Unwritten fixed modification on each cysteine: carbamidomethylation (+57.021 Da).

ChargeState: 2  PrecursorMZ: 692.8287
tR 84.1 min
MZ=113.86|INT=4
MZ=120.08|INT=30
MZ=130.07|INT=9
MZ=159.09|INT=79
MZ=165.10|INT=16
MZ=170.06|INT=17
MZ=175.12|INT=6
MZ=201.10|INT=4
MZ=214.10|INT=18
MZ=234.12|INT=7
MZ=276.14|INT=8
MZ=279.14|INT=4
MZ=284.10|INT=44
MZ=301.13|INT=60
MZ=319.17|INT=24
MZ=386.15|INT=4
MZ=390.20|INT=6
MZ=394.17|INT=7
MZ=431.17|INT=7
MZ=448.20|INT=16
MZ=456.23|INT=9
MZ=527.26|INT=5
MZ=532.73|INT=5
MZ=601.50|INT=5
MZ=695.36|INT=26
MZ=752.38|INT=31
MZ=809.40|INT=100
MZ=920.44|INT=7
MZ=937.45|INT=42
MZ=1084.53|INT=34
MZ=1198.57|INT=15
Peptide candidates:
1) WNFQGGPAAHGSR (confident, 99%)
Monoisotopic mass: 1383.6432 Da; Precursor mass error: -0.3 ppm; Stretches of unproven order: P7-A8, G11-S12
What each peak is:
* 120.08 = imm. F
* 159.09 = imm. W
* 175.12 = y1
* 276.14 = internal-FQ
* 284.10 = b2-17
* 301.13 = b2
* 319.17 = y3
* 431.17 = b3-17
* 448.20 = b3
* 456.23 = y4
* 527.26 = y5
* 695.36 = y7
* 752.38 = y8
* 809.40 = y9
* 920.44 = y10-17
* 937.45 = y10
* 1084.53 = y11
* 1198.57 = y12

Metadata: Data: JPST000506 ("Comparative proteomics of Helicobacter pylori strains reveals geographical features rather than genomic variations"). The protein sample was treated with trypsin for digestion.